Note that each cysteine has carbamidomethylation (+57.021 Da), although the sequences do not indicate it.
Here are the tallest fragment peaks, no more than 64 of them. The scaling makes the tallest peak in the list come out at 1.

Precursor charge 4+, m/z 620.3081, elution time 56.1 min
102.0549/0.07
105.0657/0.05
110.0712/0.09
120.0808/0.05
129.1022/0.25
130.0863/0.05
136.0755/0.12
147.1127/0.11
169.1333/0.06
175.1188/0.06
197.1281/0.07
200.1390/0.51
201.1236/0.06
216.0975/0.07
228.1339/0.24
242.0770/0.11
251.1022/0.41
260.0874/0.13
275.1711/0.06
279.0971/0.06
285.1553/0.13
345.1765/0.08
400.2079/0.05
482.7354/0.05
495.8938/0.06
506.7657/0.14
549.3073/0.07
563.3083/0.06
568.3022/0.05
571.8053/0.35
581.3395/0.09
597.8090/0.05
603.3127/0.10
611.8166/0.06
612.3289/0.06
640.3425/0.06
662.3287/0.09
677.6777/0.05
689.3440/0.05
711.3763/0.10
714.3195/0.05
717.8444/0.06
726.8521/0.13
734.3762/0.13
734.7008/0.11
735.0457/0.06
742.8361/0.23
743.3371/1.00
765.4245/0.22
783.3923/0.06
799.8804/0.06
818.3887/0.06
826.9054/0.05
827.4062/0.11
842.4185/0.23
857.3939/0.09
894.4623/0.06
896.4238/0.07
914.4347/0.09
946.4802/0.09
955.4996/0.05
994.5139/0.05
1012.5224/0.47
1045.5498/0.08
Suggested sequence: DYGLHQISIEENGKEPSPSHLK
P(correct): 0.90
Alternative assignments: n/a
Error: -6.2 ppm
Explained intensity: 24%
Protein match: ABC transporter, substrate-binding protein (HMPREF2531_01978, A0A139LJ52)
Species: Bacteroides intestinalis
Order not fixed by the main ion series: D1-Y2, G3-Q6, I9-K14, P16-S17, P18-L21
Annotated peaks: 147.1127 y1; 581.3395 y5; 765.4245 y7; 894.4623 y8; 279.0971 b2; 714.3195 b6; 827.4062 b7; 914.4347 b8; 129.1022 y1-H2O; 130.0863 y1-NH3; 717.8444 y13-NH3++; 896.4238 b8-H2O; 251.1022 a2; 102.0549 imm(E); 110.0712 imm(H); 136.0755 imm(Y)
Likely also present: NIGIMAHIDAGK, 2+, precursor 620.33. Ions: 228.1339 b2; 275.1711 y3; 285.1553 b3; 640.3425 y6; 711.3763 y7; 842.4185 y8; 955.4996 y9; 1012.5224 y10

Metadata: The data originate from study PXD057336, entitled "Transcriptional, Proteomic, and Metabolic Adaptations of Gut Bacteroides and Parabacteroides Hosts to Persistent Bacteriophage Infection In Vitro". Protein digestion was performed with trypsin. Instrument used: Orbitrap Exploris 480. Fragmentation used: HCD.